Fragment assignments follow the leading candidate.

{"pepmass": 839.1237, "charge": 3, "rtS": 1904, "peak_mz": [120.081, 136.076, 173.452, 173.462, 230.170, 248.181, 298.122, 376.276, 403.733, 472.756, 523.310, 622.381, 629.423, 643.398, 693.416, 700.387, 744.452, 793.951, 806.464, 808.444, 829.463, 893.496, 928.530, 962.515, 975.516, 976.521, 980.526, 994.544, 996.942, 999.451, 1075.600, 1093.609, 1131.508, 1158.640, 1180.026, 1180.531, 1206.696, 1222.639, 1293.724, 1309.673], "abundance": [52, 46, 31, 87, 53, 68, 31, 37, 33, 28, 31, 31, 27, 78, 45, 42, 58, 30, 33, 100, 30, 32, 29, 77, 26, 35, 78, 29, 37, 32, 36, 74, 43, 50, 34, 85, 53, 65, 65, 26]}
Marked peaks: immonium Y 136.08, intact tag 230.17, y1 376.28, y2 523.31, y3 622.38, y4-64 629.42, b4 643.40, y4 693.42, b5 806.46, y5 808.44, b6 893.50, b7-18 962.52, b7 980.53, y7 994.54, b8-18 1075.60, b8 1093.61, y9-64 1158.64, b9 1206.70, y9 1222.64, b10 1293.72, y10 1309.67
Proposed peptide: (+229.16)-VVSQYSSLLSPMSVN(+0.98)AVM(+15.99)K(+229.16), probability 0.99
From protein: T-complex protein 1 subunit delta (CCT4, P50991)
Location: 175-193

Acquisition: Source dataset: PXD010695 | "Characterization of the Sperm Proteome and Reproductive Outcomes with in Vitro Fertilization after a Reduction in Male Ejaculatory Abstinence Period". Sample organism: Homo sapiens. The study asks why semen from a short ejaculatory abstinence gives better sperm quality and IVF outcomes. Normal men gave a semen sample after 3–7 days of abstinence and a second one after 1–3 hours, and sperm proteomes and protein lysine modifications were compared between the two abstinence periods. The sample: material: sperm from semen; clinical group: normal. Proteins were proteolysed with trypsin. Fragmentation: HCD; instrument: Orbitrap Fusion.